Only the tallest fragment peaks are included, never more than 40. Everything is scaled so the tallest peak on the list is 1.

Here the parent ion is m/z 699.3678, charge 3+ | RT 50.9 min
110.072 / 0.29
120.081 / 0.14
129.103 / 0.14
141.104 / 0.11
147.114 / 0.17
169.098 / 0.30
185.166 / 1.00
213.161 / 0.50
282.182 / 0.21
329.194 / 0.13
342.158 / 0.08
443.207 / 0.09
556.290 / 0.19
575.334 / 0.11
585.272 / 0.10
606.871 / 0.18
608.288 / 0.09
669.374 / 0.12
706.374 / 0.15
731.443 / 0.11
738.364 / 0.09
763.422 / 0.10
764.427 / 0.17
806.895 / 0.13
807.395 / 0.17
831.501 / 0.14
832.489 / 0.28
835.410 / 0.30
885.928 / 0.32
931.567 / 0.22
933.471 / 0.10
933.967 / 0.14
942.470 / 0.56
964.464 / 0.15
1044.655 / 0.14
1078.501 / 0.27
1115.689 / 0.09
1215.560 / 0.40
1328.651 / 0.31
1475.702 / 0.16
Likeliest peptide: VILTGHFLHNEEMFVGPR (confidence 0.99)
Mods: none
Calculated monoisotopic mass: 2095.0673 Da
Precursor mass error: +6.8 ppm
Share of listed intensity explained: 67%
From protein: Cytochrome oxidase assembly protein SHY1 (SHY1, P53266)
Protein's organism: Saccharomyces cerevisiae
Observed mass: 2095.082 Da
Residues the ladder does not order: V1-I2, T4-G5, F14-V15, G16-R18
Peaks accounted for: immonium H (110.07); immonium F (120.08); a2 (185.17); b2 (213.16); y3 (329.19); int. GHF (342.16); int. TGHF (443.21); y5 (575.33); y10(2+) (608.29); y6 (706.37); y12(2+) (738.36); y13(2+) (806.90); y13(2+) M+1 (807.40); y7 (835.41); y15(2+) (885.93); y16-H2O(2+) (933.47); y16-NH3(2+) (933.97); y16(2+) (942.47); y8 (964.46); y9 (1078.50); y10 (1215.56); y11 (1328.65); y12 (1475.70)

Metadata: organism=Saccharomyces cerevisiae. Experimental condition: material: mitochondria; genotype: wild type; method: Orbitrap Exploris 480, DDA positive mode. Proteins were digested with trypsin. The fragments were produced by HCD.